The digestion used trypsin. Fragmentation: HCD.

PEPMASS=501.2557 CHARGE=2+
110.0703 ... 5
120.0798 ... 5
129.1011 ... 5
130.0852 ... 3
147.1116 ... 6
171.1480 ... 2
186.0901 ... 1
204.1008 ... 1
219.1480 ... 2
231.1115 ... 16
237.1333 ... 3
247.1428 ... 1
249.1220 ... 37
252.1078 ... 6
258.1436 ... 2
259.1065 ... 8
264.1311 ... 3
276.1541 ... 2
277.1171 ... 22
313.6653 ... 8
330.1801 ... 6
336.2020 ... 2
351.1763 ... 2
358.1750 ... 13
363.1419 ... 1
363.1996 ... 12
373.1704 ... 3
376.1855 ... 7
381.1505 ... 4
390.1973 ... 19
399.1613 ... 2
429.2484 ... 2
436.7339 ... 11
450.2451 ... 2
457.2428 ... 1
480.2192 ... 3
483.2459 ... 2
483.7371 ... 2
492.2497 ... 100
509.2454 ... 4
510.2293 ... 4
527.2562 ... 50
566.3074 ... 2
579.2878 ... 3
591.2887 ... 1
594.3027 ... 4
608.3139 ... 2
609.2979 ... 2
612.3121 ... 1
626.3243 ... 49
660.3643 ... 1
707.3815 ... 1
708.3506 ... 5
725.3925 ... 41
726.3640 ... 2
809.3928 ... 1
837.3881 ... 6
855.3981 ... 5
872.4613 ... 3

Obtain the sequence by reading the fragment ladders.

Precursor: m/z 501.2557; charge: 2+; neutral mass: 1000.497 Da.

Start at 19.018 (water plus a proton) and follow the y series from the C-terminus:
y1 147.1116: +128.0938 = K
y2 276.1541: +129.0425 = E
y3 390.1973: +114.0432 = N
y4 527.2562: +137.0589 = H
y5 626.3243: +99.0681 = V
y6 725.3925: +99.0682 = V
y7 872.4613: +147.0688 = F
From the last y ion up to MH+: 129.04 = E

b series read N-terminus first; origin at a proton (1.007):
b2 277.1171: +276.1098 = a gap (could be E + F, in either order)
b3 376.1855: +99.0684 = V
b5 612.3121: +236.1266 = a gap (could be H + V, in either order)
b7 855.3981: +243.0860 = a gap (could be D + Q, or E + N, or G + W, in either order)
Difference between MH+ less water and the last b ion: 128.10 = K

So the match is EFVVHNEK, and its mass works out to 1000.498 Da.

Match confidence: 0.99
Marked peaks: 110.07: H immonium | 120.08: F immonium | 129.10: y1-H2O | 130.09: y1-NH3 | 147.11: y1 | 219.15: int. FV-CO | 237.13: int. VH | 247.14: int. FV | 249.12: a2 | 252.11: int. HN | 258.14: y2-H2O | 259.11: b2-H2O | 264.13: y4(2+) | 276.15: y2 | 277.12: b2 | 313.67: y5(2+) | 336.20: int. VVH | 351.18: int. VHN | 358.18: b3-H2O | 363.14: int. HNE-H2O | 363.20: y6(2+) | 373.17: y3-NH3 | 376.19: b3 | 381.15: int. HNE | 390.20: y3 | 436.73: y7(2+) | 450.25: int. VVHN | 457.24: b4-H2O | 480.22: int. VHNE | 492.25: precursor-H2O(2+) | 509.25: y4-H2O | 510.23: y4-NH3 | 527.26: y4 | 594.30: b5-H2O | 608.31: y5-H2O | 609.30: y5-NH3 | 612.31: b5 | 626.32: y5 | 707.38: y6-H2O | 708.35: b6-H2O | 725.39: y6 | 837.39: b7-H2O | 855.40: b7 | 872.46: y7